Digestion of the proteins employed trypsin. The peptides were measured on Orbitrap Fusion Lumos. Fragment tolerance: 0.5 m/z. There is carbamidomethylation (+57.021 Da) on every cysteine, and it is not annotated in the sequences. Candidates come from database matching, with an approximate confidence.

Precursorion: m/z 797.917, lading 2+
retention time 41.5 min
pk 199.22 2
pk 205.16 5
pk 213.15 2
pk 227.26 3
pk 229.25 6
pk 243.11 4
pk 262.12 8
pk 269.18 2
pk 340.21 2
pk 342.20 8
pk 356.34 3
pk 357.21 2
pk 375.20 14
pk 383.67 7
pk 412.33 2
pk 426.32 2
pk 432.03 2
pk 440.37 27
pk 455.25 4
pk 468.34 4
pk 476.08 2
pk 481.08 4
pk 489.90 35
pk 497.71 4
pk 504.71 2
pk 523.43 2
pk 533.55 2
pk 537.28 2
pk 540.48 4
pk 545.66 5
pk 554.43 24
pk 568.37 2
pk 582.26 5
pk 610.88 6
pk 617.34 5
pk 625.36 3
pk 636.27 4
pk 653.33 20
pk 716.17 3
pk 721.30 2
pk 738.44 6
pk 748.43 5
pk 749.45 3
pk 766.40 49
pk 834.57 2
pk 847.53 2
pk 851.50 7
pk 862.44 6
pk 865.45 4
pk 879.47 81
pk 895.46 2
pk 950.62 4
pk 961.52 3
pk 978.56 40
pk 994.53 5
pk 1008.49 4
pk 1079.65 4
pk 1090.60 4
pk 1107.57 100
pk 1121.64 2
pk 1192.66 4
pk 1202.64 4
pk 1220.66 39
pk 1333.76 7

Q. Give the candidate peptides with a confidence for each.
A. MHAQNALLVELLGGE [99%]

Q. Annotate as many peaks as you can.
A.
  205.16 y2
  262.12 y3
  269.18 b2
  340.21 b3
  375.20 y4
  440.37 b8++ or a4
  468.34 b4
  489.90 b9++
  554.43 b10++
  582.26 b5
  617.34 y6
  625.36 a6
  636.27 b6-NH3
  653.33 b6
  738.44 a7
  748.43 b7-H2O
  766.40 b7
  851.50 a8
  862.44 b8-NH3
  879.47 b8
  950.62 a9
  961.52 b9-NH3
  978.56 b9
  1079.65 a10
  1090.60 b10-NH3
  1107.57 b10
  1192.66 a11
  1202.64 b11-H2O
  1220.66 b11
  1333.76 b12